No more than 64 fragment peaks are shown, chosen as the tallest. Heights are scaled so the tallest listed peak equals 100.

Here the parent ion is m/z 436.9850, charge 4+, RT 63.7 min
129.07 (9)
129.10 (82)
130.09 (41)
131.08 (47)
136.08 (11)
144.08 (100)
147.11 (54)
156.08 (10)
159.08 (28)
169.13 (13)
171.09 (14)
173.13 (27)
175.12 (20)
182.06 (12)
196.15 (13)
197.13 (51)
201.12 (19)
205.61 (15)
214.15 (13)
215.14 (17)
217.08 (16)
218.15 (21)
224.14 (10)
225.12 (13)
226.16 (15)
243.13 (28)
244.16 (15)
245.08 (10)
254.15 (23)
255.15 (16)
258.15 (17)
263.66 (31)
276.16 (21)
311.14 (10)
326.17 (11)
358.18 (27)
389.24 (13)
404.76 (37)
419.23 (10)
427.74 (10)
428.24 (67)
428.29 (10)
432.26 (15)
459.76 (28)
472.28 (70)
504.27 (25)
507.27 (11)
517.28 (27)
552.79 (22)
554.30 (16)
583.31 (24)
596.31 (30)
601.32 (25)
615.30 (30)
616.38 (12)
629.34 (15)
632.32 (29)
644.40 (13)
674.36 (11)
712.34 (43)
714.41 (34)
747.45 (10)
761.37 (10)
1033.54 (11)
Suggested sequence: SNRPVSADGNYRPLAK [secure]
Modified residues: none
Calculated mass: 1743.9016 Da
Precursor mass error: +5.3 ppm
Share of listed intensity explained: 28%
Bond coverage: 9 of 15
Protein: Pericentriolar material 1 protein (Pcm1, Q9R0L6)
Protein positions: 952-967
Neutral mass: 1743.911 Da
Ions assigned: 129.10 [y1-H2O] | 147.11 [y1] | 130.09 [y1-NH3] | 596.31 [y11²⁺] | 459.76 [y8²⁺] | 358.18 [b3] | 517.28 [y9²⁺] | 552.79 [y10²⁺] | 218.15 [y2] | 201.12 [y2-NH3] | 258.15 [internal VSA] | 554.30 [b5] | 1033.54 [y9] | 136.08 [imm. Y] | 747.45 [y6] | 428.29 [y4]

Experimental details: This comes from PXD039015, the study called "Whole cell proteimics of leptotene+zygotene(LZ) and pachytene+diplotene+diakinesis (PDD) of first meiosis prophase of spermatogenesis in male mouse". Species sampled: Mus musculus. The proteins underwent trypsin digestion. MS2 spectra: HCD, acquired on Q Exactive Plus.